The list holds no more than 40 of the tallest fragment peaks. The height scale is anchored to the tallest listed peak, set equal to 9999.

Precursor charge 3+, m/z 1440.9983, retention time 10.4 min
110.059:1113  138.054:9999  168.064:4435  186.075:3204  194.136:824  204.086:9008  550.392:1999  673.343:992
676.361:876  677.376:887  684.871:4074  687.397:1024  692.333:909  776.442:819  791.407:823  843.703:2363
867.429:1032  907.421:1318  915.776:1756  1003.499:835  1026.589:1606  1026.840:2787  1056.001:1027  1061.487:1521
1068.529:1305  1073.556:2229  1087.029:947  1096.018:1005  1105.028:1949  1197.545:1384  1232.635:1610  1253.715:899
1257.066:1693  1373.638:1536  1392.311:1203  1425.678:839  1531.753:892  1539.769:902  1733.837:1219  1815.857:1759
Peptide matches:
1. (+304.21)-DGSIVIHNLDYSDNGTFTC(+57.02)DVK(+304.21), glycosylated (about 1241 Da of glycan, composition uncertain), taking the precursor as the M+1 isotope peak (good, 90%)
Precursor neutral mass: 4319.973 Da
Peak identities:
550.392 → y2 +VK(+304.21)
1073.556 → y6
673.343 → y9²⁺ +NGT
677.376 → b4
776.442 → b5 +V
1026.589 → b7 +IH
1253.715 → b9 +NL
684.871 → b10²⁺ +D
1733.837 → b13 +YSD
867.429 → b13²⁺
1003.499 → b16²⁺ +NGT
676.361 → b10-NH3²⁺
1068.529 → b17-NH3²⁺
138.054 → HexNAc fragment oxonium
168.064 → HexNAc-2H2O oxonium
186.075 → HexNAc-H2O oxonium
204.086 → HexNAc oxonium
1026.840 → Y0³⁺
1539.769 → Y0²⁺
1815.857 → Y2+Fuc²⁺

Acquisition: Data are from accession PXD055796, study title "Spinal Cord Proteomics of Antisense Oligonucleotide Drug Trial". This one is from Homo sapiens. Enzymatic digestion was performed using trypsin. Fragmentation by HCD; spectra measured on Orbitrap Astral.